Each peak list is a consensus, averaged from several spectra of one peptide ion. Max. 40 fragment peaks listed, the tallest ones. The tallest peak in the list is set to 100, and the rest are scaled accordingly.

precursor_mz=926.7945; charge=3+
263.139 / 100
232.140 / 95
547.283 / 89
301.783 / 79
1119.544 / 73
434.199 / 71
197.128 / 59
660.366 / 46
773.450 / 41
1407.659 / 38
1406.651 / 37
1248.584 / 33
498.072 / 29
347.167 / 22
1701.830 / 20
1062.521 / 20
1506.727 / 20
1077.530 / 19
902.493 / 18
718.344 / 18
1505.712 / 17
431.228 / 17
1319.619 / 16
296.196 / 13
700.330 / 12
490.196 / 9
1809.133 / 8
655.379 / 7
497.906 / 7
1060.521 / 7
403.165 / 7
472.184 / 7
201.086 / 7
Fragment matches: 232.140 = y2, 347.167 = y3, 434.199 = y4, 547.283 = y5, 660.366 = y6, 773.450 = y7, 902.493 = y8, 1062.521 = y9, 1119.544 = y10, 1248.584 = y11, 1319.619 = y12, 1406.651 = y13, 1505.712 = y14, 1701.830 = y16, 718.344 = b7, 1077.530 = b10, 403.165 = b4-H2O, 490.196 = b5-H2O, 700.330 = b7-H2O, 197.128 = internal PV, 201.086 = internal AE, 263.139 = internal VY, 296.196 = internal PVV, 655.379 = internal PVYPVV, 1407.659 = y13 isotope, 1506.727 = y14 isotope
Sequences that fit:
1. TSMTSPLPVYPVVSAEGC[+57.0215]ELILSDGR: 99%
Mods: carbamidomethylation on C18
Chemical formula: C120H196N30O41S2
Theoretical neutral mass: 2777.3616 Da
Backbone bonds with an ion: 15 of 25
Protein match: Adenosylmethionine-8-amino-7-oxononanoate aminotransferase (bioA, P12995)
Taxon: Escherichia coli
Stretches of unproven order: T1-L7, P8-Y10, P11-V12, G25-R26

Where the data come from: The sample was prepared from Escherichia coli. Which fragmentation method? HCD.